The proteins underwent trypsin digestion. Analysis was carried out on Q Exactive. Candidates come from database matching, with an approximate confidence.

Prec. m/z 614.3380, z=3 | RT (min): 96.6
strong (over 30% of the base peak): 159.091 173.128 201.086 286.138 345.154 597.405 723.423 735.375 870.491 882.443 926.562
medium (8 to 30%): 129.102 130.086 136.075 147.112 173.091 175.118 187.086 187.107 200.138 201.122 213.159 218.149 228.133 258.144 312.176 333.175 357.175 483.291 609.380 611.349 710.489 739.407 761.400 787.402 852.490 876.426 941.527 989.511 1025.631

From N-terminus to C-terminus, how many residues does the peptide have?
Its length is 17 residues.

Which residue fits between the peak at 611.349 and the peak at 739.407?
Observed 128.058, residue mass 128.059, matched to glutamine (Q).

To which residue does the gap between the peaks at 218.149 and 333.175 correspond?
The spacing of 115.026 matches aspartate (D), whose residue mass is 115.027.

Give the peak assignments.
147.112 [y1], 218.149 [y2], 333.175 [y3], 761.400 [y7], 876.426 [y8], 989.511 [y9], 483.291 [b5], 611.349 [b6], 739.407 [b7], 852.490 [b8], 129.102 [y1-H2O], 130.086 [y1-NH3], 200.138 [y2-H2O], 201.122 [y2-NH3]

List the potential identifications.
KPVSAQQLLDSDIIDAK
Conf.: 0.99
Likely interfering peptide: AEVSELPVIIR (2+, m/z 613.36): 175.118 [y1], 201.086 [b2], 597.405 [y5], 710.489 [y6], 926.562 [y8], 1025.631 [y9]